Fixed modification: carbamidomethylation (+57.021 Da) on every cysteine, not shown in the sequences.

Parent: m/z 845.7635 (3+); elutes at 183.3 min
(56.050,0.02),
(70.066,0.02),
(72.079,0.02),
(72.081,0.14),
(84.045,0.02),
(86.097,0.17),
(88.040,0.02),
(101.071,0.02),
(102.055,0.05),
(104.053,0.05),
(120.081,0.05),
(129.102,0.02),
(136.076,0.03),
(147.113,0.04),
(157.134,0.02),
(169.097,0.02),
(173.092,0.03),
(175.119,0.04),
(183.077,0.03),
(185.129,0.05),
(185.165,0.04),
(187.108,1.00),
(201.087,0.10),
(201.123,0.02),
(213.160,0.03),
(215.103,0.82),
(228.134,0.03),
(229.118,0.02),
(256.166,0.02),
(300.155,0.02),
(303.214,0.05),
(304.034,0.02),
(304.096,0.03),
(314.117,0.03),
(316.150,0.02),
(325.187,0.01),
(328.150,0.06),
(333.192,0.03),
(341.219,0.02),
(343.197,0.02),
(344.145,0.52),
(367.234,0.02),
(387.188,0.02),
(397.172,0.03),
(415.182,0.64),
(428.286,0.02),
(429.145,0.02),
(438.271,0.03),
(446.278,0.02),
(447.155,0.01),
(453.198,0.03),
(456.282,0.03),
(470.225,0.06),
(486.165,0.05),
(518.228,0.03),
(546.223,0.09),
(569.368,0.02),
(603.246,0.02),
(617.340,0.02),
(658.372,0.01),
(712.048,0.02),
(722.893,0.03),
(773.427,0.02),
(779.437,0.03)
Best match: DVEAMGDFLLEQLTSLGVNAEKR (99%)
Modified residues: none
Elemental formula: C109H179N29O38S
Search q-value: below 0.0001
Source protein: Glutamate carboxypeptidase (CNAG_00176, J9VDE9)
Protein's organism: Cryptococcus neoformans
Observed mass: 2534.269 Da
Marked peaks:
175.119	y1
303.214	y2
617.340	y5
773.427	y7
658.372	y12++
722.893	y13++
779.437	y14++
215.103	b2
344.145	b3
415.182	b4
546.223	b5
603.246	b6
397.172	b4-H2O
88.040	a1
187.108	a2
316.150	a3
387.188	a4
518.228	a5
173.092	internal EA-CO
183.077	internal EA-H2O
201.087	internal EA
201.123	internal SL
229.118	internal VE
300.155	internal VEA
304.096	internal MGD
325.187	internal QLT-H2O
343.197	internal QLT
72.081	V immonium
84.045	E-H2O immonium
86.097	L/I immonium
101.071	Q immonium
102.055	E immonium
104.053	M immonium
120.081	F immonium

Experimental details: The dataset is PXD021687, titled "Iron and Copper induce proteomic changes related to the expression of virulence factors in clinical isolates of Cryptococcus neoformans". The biological source of the sample is Cryptococcus neoformans VNI. Protein cleavage by trypsin. Spectra from Q Exactive HF.